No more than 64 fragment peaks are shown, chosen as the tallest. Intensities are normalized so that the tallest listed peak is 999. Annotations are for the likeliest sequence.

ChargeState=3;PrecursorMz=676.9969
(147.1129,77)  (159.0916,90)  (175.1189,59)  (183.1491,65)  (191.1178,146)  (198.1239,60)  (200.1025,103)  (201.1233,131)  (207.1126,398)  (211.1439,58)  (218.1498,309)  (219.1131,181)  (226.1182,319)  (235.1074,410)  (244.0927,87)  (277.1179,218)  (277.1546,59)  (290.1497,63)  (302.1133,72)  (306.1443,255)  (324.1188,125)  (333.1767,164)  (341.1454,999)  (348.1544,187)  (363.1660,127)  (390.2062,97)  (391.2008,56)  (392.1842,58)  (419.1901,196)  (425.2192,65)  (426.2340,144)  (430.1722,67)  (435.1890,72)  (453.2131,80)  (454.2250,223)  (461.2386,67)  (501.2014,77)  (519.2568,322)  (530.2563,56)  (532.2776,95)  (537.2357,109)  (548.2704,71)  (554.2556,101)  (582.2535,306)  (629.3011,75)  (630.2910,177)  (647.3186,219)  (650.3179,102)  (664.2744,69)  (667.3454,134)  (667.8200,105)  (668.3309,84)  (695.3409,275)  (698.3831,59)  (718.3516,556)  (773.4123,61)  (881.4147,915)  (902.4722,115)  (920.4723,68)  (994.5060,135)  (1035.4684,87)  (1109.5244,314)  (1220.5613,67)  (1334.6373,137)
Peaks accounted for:
y1: 147.1129
y2: 218.1498
y3: 333.1767
y4: 519.2568
y5: 647.3186
y6: 718.3516
y7: 881.4147
y8: 994.5060
y9: 1109.5244
y11: 1334.6373
y11^2: 667.8200
b2: 235.1074
b3: 306.1443
b4: 453.2131
b5: 582.2535
b6: 695.3409
b9: 1035.4684
y2-NH3: 201.1233
y5-H2O: 629.3011
y5-NH3: 630.2910
y10-NH3: 1220.5613
a2: 207.1126
a4: 425.2192
a6: 667.3454
int(IP-CO): 183.1491
int(AF-CO): 191.1178
int(PQ-CO): 198.1239
int(AQ): 200.1025
int(IP): 211.1439
int(AF): 219.1131
int(PQ): 226.1182
int(QD): 244.0927
int(FE): 277.1179
int(IY): 277.1546
int(AAF): 290.1497
int(WD): 302.1133
int(PQD): 341.1454
int(AFE): 348.1544
int(YAQ): 363.1660
int(DIY): 392.1842
int(AAFE): 419.1901
int(QWD): 430.1722
int(AFEI): 461.2386
imm. W: 159.0916
Peptide: YAAFEIPQDIYAQWDAK [99%]
PTMs: none
Calculated monoisotopic mass: 2027.9629 Da
Precursor error: +2.9 ppm
Share of listed intensity explained: 83%
Bond coverage: 14 of 16
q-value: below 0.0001
Residues the ladder does not order: Y1-A2, P7-Q8

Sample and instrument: Digestion enzyme: trypsin. How were the spectra acquired? On Q Exactive HF, using HCD.